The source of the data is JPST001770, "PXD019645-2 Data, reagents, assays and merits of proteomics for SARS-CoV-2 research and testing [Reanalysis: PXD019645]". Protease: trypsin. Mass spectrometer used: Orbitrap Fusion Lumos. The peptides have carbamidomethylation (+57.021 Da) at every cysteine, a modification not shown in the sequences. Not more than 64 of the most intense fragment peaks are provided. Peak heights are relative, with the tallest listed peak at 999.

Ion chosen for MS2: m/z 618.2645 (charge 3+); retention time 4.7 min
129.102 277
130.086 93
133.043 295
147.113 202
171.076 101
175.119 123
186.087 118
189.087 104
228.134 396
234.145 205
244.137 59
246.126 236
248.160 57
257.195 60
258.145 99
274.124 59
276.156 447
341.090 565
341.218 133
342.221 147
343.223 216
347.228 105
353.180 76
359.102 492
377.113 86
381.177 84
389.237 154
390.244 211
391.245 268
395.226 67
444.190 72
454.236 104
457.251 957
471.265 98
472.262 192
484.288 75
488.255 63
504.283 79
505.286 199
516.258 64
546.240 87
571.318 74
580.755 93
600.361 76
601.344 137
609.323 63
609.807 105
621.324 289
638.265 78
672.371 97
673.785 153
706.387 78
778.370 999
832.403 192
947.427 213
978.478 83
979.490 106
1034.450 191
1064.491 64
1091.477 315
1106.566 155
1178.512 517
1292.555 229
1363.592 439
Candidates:
#1 ESCIANSGSDCTSHLSK | very high, 99%
Formula: C71H117N23O31S2
Calculated mass: 1851.7727 Da
Precursor error: -0.6 ppm
Matched intensity: 38%
Peak identities: 1178.512 y11, 359.102 b3-18, 1363.592 y13, 1091.477 y10, 133.043 imm(C(cam)), 129.102 y1-18, 1292.555 y12, 947.427 y8, 234.145 y2, 147.113 y1, 832.403 y7, 1034.450 y9, 673.785 y13-17(2+), 347.228 y3, 189.087 a2, 672.371 y6, 580.755 y11-18(2+), 130.086 y1-17, 546.240 y10(2+), 377.113 b3, 638.265 y12-17(2+), 484.288 y4, 571.318 y5